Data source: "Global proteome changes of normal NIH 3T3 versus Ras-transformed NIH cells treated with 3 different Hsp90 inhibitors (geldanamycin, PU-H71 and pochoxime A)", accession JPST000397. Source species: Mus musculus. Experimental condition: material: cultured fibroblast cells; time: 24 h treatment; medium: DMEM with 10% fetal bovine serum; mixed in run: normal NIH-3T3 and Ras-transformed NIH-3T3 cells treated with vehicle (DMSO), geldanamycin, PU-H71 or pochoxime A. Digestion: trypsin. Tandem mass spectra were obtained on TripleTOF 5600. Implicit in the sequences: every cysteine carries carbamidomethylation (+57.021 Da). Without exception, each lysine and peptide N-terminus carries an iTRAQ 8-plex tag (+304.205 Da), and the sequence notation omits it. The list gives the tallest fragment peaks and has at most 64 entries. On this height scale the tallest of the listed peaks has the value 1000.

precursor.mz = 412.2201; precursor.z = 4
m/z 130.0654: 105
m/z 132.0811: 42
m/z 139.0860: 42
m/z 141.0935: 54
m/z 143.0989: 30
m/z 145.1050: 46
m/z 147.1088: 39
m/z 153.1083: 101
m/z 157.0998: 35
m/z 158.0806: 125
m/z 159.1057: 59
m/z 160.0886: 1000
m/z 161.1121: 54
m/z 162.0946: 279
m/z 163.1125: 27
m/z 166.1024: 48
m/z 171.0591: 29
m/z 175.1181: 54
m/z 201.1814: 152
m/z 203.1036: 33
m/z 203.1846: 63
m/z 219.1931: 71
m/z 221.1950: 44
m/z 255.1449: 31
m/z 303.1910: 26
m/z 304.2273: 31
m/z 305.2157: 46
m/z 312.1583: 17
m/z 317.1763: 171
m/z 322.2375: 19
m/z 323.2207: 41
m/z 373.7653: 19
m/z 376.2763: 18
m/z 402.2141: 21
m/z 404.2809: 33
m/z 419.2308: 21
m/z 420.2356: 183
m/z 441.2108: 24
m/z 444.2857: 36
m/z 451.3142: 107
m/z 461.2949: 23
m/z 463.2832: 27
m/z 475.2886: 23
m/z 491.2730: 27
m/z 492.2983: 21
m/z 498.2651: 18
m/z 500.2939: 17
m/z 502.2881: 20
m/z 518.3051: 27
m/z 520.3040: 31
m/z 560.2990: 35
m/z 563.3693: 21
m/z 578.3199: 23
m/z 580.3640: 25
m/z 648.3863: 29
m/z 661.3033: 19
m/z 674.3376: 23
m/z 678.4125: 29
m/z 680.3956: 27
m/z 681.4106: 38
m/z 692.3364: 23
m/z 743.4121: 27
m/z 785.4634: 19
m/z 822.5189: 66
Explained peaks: b1+ at 420.2356 | y1+ at 451.3142 | a2+ at 463.2832 | b2+ at 491.2730 | b3-H2O+ at 560.2990 | b3+ at 578.3199 | y2+ at 580.3640 | b4-H2O+ at 674.3376 | y3+ at 681.4106
Top candidate: DASNWSTEK, probability 90%
Modifications: only the fixed ones; Chemical formula: C57[13C]14H112N18[15N]2O24; Precursor error: -3.4 ppm